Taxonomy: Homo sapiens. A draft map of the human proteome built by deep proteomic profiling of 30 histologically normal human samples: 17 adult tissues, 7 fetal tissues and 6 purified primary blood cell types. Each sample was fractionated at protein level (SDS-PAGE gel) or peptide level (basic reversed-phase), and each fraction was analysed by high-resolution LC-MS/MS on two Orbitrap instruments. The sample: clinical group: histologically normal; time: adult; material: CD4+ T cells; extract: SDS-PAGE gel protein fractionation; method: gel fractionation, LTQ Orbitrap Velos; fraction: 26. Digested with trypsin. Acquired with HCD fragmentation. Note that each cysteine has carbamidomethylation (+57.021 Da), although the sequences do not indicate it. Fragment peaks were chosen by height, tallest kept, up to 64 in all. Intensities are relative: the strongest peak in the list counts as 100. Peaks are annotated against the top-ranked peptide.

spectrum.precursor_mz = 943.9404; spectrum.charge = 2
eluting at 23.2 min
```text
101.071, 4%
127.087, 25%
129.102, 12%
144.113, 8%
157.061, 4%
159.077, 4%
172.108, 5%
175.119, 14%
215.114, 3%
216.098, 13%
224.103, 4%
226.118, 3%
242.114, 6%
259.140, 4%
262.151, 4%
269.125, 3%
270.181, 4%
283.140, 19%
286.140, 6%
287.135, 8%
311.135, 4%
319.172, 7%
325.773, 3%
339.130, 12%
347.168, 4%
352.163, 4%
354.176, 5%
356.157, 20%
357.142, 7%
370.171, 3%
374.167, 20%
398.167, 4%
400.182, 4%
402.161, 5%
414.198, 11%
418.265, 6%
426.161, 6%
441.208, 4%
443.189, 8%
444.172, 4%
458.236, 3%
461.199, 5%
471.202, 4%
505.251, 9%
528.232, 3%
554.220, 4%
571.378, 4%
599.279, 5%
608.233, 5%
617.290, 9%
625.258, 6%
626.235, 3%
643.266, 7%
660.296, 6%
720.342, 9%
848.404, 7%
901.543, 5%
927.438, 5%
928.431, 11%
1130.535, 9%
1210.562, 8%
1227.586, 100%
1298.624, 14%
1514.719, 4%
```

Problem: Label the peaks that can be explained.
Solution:
y1 +R 175.119
y2 +S 262.151
y3 +G 319.172
y4 +W 505.251
y6 +SQ 720.342
y8 +GA 848.404
y11 +GQP 1130.535
y12 +P 1227.586
y13 +A 1298.624
b3 +(carb)-DSK 374.167
b4 +S 461.199
b6 +QA 660.296
y9-H2O 927.438
y9-NH3 928.431
y12-NH3 1210.562
b3-H2O 356.157
b3-NH3 357.142
b4-H2O 443.189
b4-NH3 444.172
b6-NH3 643.266
internal-AS 159.077
internal-SQ 216.098
internal-QP 226.118
internal-SQA-H2O 269.125
internal-PGQ 283.140
internal-SQA 287.135
internal-QAPG 354.176
internal-PGASQ 441.208
immonium Q 101.071

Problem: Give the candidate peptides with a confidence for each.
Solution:
#1 (carb)-DSKSQAPGQPGASQWGSR	secure

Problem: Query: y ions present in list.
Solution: y1, y2, y3, y4, y6, y8, y11, y12 and y13.

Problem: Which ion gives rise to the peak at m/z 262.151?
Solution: That peak, m/z 262.151, is y2: the last 2 residues (SR), charge 1+.

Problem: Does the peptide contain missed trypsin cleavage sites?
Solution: Yes, 1; the enzyme did not cut after K3.

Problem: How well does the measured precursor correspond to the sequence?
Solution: The theoretical m/z is 943.9406, which gives an error of -0.2 ppm.